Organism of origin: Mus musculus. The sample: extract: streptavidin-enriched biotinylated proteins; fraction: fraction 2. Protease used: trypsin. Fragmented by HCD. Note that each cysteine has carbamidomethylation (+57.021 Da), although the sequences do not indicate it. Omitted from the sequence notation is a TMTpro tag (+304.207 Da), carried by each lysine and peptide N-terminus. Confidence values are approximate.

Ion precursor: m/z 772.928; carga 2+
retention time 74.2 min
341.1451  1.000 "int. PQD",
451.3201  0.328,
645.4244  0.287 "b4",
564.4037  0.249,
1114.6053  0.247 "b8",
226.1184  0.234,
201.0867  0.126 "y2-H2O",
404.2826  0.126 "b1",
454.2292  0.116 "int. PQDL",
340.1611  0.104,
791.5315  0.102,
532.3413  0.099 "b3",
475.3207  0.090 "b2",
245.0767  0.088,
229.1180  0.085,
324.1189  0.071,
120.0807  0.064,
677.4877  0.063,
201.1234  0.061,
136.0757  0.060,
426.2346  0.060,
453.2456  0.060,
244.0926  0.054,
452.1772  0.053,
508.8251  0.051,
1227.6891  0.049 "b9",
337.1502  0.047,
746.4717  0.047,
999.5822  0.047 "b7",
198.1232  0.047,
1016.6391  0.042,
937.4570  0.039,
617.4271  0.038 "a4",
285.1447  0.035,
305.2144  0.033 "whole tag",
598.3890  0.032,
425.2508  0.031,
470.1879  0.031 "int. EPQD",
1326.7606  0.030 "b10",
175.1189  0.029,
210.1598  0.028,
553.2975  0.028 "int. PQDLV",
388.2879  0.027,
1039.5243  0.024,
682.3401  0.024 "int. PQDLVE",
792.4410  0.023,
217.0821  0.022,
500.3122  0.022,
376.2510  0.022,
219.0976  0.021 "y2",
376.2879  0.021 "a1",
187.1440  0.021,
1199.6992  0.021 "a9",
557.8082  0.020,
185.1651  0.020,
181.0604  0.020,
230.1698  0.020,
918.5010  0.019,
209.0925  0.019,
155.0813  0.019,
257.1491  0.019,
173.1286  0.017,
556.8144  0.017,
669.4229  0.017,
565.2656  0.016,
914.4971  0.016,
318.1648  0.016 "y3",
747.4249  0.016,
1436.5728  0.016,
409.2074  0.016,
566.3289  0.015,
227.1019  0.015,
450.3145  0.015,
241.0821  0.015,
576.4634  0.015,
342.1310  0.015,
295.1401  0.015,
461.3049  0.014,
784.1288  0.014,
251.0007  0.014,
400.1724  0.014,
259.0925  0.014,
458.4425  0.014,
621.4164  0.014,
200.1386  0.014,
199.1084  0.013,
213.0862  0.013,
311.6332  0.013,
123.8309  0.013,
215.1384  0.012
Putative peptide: VAGLEPQDLVEA
Confidence: 0.99
Modifications: only the fixed ones
Formula: C62[13C]7H114N14[15N]2O23
Monoisotopic mass: 1543.8418 Da
Matched intensity: 46%
Protein's organism: Mus musculus
Precursor neutral mass: 1543.841 Da
Cleavage: one end was not made by the enzyme
Residues the ladder does not order: E5-Q7, E11-A12